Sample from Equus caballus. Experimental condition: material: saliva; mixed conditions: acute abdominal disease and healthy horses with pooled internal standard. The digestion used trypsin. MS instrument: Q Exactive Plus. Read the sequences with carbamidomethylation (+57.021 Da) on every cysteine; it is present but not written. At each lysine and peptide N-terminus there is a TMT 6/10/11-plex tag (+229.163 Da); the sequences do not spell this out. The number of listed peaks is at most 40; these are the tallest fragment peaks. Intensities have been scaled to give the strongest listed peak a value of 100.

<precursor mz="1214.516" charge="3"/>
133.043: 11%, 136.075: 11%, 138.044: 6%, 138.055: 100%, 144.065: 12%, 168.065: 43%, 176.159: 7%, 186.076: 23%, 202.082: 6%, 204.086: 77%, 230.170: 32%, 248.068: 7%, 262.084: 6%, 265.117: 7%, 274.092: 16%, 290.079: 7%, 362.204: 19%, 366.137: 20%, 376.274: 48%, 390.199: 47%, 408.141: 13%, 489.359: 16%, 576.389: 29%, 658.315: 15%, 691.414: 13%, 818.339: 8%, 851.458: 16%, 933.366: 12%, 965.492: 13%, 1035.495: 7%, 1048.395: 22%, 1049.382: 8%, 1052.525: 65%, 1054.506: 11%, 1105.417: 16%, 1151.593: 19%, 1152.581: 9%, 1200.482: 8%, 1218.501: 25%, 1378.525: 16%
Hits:
1. CPGNCDN[+0.9840]GLCTNSCEYEDLVSNCDSLK at M+1 [0.80]
2. CPGNCDN[+0.9840]GLCTN[+0.9840]SCEYEDLVSNCDSLK [0.05]
A deamidated peptide is hard to tell from a heavier isotope of the unmodified one.
Taxon: Equus caballus
Fragment ions under the best match:
  1052.525 y7
  376.274 y1
  390.199 b1
  230.170 cleaved tag
  576.389 y3
  1218.501 b9
  1048.395 b7
  1151.593 y8
  362.204 a1
  489.359 y2
  1378.525 b10
  1105.417 b8
  851.458 y5
  658.315 b4
  408.141 YED internal
  965.492 y6
  691.414 y4
  933.366 b6
  133.043 immonium C(cam)
  136.075 immonium Y
  818.339 b5
  1200.482 b9-H2O
  290.079 CE internal
  248.068 SC internal
  1035.495 y7-NH3
  262.084 CT internal
  202.082 NS internal